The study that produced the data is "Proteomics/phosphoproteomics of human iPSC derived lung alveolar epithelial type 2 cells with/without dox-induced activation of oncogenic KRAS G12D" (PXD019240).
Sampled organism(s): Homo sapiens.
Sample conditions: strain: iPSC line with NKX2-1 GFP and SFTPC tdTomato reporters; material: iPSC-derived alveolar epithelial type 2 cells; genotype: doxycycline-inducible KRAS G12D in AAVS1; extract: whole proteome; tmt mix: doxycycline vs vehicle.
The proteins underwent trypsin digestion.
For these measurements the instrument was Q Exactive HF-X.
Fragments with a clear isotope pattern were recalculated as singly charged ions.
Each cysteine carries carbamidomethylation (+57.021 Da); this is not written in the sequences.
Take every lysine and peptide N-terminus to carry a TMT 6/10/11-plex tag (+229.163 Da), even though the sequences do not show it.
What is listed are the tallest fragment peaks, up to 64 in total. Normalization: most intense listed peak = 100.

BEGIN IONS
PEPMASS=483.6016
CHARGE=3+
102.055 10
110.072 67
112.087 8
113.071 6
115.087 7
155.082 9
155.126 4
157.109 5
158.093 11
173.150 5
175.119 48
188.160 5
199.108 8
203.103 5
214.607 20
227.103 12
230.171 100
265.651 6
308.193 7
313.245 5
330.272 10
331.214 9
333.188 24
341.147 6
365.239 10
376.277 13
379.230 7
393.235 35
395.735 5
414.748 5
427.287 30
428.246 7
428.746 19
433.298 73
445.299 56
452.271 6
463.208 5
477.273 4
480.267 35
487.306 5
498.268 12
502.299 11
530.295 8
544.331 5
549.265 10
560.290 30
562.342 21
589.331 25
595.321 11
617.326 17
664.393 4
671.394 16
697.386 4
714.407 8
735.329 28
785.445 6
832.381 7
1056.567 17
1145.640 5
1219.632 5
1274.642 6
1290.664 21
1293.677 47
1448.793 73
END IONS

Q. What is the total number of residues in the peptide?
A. It has 7 residues.

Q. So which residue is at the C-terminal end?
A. Arginine (R)

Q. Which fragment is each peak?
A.
175.119 y1
331.214 y3++
395.735 y4++
1056.567 y6
393.235 b1
530.295 b2
265.651 b2++
1145.640 b5
157.109 y1-H2O
158.093 y1-NH3
365.239 a1
502.299 a2
1448.793 precursor
102.055 immonium E
110.072 immonium H
112.087 immonium R-NH3
230.171 whole tag

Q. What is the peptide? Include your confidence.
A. YHEEKER
Assignment confidence: 0.99

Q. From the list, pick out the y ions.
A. y1, y3, y4 and y6.

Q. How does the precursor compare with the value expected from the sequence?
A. Theory gives m/z 483.6015; the error is then +0.3 ppm.

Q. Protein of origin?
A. Splicing factor 3A subunit 3 (SF3A3, Q12874), residues 11 to 17.